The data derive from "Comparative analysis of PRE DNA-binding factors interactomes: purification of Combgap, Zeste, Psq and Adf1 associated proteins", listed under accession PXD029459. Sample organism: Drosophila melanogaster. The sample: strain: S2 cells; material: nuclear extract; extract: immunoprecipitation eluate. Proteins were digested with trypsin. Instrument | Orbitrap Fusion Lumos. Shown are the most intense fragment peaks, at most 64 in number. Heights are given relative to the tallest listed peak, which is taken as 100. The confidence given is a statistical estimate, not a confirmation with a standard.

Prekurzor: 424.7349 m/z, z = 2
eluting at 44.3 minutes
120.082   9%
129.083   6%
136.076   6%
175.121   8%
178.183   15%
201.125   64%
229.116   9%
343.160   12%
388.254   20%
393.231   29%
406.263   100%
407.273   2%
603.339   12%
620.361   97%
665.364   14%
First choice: DINIAFR (confidence 0.80)
Measured neutral mass: 847.455 Da
Annotated peaks:
imm(F): 120.082
y1: 175.121
a2: 201.125
b2: 229.116
b3: 343.160
y3: 393.231
y5-NH3: 603.339
y5: 620.361